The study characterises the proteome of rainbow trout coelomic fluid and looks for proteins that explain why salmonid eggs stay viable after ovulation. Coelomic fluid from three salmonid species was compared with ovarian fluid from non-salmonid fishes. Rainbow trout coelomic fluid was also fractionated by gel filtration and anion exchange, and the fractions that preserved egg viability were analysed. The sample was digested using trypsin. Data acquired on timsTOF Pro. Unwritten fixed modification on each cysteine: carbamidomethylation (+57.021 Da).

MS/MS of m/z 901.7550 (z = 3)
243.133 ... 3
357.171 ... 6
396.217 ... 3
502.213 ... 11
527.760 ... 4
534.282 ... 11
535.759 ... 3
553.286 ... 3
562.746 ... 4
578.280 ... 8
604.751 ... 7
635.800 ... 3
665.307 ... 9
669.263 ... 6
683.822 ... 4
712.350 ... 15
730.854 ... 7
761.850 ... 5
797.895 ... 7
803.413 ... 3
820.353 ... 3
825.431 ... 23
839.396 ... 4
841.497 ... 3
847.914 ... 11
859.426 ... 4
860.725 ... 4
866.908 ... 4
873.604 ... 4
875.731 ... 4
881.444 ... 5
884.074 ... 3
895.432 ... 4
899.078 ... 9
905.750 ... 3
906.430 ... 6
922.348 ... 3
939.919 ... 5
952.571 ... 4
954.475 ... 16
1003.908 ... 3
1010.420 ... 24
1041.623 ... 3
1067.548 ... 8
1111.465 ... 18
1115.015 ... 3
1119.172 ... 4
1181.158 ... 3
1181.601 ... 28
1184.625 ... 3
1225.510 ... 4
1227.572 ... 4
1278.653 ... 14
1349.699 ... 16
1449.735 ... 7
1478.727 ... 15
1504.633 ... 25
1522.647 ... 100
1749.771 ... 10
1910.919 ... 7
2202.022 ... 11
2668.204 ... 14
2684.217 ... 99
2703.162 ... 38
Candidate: KDEEPILELNPAENTDTESTENSK
Match confidence: confident
Mods: none; Formula: C111H179N29O49; Backbone bonds with an ion: 13 of 23; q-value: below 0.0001
Fragment matches:
int. LE: 243.13
b4: 502.21
b9++: 534.28
y5: 578.28
y11-NH3++: 604.75
y6: 665.31
y12-NH3++: 669.26
b6: 712.35
b13-H2O++: 730.85
b7: 825.43
y17++: 939.92
b8: 954.48
y9: 1010.42
b9: 1067.55
y10: 1111.47
b10: 1181.60
y11: 1225.51
b11: 1278.65
b12: 1349.70
b13: 1478.73
y14-H2O: 1504.63
y14: 1522.65
y16: 1749.77
y20: 2202.02